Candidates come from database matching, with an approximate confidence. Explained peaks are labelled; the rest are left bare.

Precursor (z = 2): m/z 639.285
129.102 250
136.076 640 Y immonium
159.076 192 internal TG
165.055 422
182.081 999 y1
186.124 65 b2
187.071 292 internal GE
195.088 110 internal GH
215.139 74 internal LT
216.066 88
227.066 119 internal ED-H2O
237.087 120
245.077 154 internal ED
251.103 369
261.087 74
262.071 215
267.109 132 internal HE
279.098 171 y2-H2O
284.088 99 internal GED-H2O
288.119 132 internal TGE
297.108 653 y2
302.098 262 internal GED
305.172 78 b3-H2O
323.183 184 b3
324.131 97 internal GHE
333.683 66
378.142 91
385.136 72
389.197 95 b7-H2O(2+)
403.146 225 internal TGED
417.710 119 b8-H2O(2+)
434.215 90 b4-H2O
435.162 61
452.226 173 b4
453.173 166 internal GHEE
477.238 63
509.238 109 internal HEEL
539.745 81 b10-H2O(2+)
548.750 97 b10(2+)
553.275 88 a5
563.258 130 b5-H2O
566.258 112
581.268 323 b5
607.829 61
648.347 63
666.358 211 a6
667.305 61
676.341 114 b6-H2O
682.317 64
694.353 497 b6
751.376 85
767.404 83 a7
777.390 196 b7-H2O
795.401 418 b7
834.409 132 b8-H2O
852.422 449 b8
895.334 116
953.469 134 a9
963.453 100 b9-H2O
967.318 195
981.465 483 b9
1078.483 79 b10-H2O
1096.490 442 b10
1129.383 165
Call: KGHEELTGEDY [99%]
Chemical formula: C54H80N14O22 | Calculated monoisotopic mass: 1276.5572 Da | Explained intensity: 77% | Bonds covered: 9 of 10 | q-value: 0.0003 | Source protein: Large ribosomal subunit protein uL18 (rpl-5, P49405) | Location: 120-130 | Organism: Caenorhabditis elegans | Neutral mass: 1276.555 Da

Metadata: organism=Caenorhabditis elegans. Sample conditions: strain: syp-4::ha(ie29); gfp::cosa-1(meIs8); genotype: HA-tagged SYP-4, GFP-tagged COSA-1; material: meiotic nuclei from germline; time: young adult (48 hours after L1); medium: peptone-enriched nematode growth medium with E. coli OP50; treatment: bait: anti-HA antibody (SYP-4::HA); extract: anti-HA immunoprecipitation, in-gel digestion. The proteins underwent chymotrypsin digestion.